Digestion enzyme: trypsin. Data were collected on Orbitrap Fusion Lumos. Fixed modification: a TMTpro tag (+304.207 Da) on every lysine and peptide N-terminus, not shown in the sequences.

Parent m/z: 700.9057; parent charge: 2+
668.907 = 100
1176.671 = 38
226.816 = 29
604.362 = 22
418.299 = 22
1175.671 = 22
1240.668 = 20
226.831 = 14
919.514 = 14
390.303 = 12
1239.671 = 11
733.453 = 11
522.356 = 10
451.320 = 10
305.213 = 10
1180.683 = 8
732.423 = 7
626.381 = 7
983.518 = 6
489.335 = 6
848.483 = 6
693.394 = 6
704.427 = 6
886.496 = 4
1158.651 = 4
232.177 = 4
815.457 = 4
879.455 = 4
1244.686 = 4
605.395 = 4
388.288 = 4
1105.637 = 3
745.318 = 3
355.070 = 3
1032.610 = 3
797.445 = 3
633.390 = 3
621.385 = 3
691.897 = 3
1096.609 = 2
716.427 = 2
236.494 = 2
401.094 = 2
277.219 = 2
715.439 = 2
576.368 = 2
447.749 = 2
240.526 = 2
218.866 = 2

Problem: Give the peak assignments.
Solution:
* 305.213 = intact tag
* 390.303 = a1
* 418.299 = b1
* 451.320 = y1
* 489.335 = b2
* 522.356 = y2
* 576.368 = a3
* 604.362 = b3
* 605.395 = y3-CH4SO
* 668.907 = parent-CH4SO^2+
* 691.897 = parent-H2O^2+
* 704.427 = a4
* 732.423 = b4
* 733.453 = y4-CH4SO
* 797.445 = y4
* 815.457 = b5-CH4SO
* 848.483 = y5-CH4SO
* 879.455 = b5
* 886.496 = b6-CH4SO
* 919.514 = y6-CH4SO
* 983.518 = y6

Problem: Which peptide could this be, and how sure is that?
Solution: IADQM(ox)AK 0.99